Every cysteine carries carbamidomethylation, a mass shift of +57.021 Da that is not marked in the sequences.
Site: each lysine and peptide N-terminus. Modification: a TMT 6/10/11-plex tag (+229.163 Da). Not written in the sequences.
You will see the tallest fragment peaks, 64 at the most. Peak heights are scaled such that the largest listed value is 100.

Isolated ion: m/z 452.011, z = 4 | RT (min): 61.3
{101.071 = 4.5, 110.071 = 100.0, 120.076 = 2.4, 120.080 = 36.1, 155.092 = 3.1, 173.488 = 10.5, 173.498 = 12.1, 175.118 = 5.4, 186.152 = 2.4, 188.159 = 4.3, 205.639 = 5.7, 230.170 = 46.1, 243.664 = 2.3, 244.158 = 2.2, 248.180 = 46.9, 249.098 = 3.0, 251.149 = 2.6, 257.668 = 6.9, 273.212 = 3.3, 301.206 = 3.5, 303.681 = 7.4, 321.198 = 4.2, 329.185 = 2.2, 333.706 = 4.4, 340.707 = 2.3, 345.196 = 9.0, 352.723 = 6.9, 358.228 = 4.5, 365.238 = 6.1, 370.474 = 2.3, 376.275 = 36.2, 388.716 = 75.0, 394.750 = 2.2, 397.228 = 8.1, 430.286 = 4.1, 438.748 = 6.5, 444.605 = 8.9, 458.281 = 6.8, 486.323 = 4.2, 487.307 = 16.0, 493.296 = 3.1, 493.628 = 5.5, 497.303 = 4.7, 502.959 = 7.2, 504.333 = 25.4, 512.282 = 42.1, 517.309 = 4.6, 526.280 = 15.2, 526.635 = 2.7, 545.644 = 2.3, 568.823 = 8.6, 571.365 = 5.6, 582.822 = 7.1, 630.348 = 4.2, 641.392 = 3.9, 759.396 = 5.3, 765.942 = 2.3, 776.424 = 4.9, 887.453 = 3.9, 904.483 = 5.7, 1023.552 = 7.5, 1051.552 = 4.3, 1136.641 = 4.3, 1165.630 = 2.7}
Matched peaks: imm(H) at 110.071, b4^2 at 388.716, tag ion at 230.170, y1 at 376.275, imm(F) at 120.080, y2 at 504.333, y2-NH3 at 487.307, b6^2 at 526.280, a6 at 1023.552, b7^2 at 582.822, b2^2 at 257.668, b5 at 904.483, b4-NH3 at 759.396, b4 at 776.424, b2-NH3 at 497.303, imm(Q) at 101.071, b1 at 358.228, b6 at 1051.552, y3^2 at 321.198, y2-H2O at 486.323, y3 at 641.392, b5-NH3 at 887.453, LH internal at 251.149, y2-NH3^2 at 244.158
Candidate: QRFDQFLHQK
Assignment confidence: very high
Modified residues: only the fixed ones | Explained intensity: 61% | Bonds covered: 8 of 9 | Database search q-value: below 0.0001 | Residues whose order the peaks leave open: F3-D4

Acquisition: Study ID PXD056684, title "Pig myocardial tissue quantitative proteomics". Sampled organism(s): Sus scrofa domesticus. Experimental condition: strain: Large White; material: myocardial tissue. The proteins had been digested by trypsin. Instrument: Orbitrap Fusion; fragmentation: HCD.